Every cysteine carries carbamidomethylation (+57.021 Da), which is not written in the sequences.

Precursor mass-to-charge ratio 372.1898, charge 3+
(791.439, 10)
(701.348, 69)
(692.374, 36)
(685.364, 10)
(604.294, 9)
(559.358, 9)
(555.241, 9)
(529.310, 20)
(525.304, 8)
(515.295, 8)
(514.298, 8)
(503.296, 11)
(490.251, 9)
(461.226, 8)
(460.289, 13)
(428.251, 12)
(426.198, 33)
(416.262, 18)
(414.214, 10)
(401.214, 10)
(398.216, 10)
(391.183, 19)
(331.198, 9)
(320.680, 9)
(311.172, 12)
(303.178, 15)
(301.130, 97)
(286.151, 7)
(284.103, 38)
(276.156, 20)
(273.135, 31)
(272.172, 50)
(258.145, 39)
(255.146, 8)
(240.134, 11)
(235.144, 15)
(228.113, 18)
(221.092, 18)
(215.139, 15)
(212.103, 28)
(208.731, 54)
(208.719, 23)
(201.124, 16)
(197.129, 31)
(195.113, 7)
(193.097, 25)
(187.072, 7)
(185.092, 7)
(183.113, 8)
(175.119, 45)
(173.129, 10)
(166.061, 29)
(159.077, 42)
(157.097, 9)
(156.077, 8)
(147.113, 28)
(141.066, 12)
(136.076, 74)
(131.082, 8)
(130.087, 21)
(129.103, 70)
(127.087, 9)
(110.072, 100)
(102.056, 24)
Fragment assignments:
m/z 102.06: immonium E
m/z 110.07: immonium H
m/z 129.10: y_1-H2O
m/z 130.09: y_1-NH3
m/z 136.08: immonium Y
m/z 147.11: y_1
m/z 258.15: y_2-H2O
m/z 276.16: y_2
m/z 311.17: int. PNV
m/z 391.18: y_3
m/z 414.21: b_3
m/z 426.20: int. PNVD
m/z 490.25: y_4
m/z 555.24: int. PNVDE
m/z 604.29: y_5
m/z 701.35: y_6
Leading candidate: IYHPNVDEK (0.99)
PTMs: none
Precursor error: +1.9 ppm
Neutral mass: 1113.548 Da

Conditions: Sample origin: Macrostomum lignano. Sample details: strain: DV1; material: tail tissue; extract: deglycosylated. Proteins were subjected to digestion with trypsin. Run on Q Exactive, fragmented with HCD.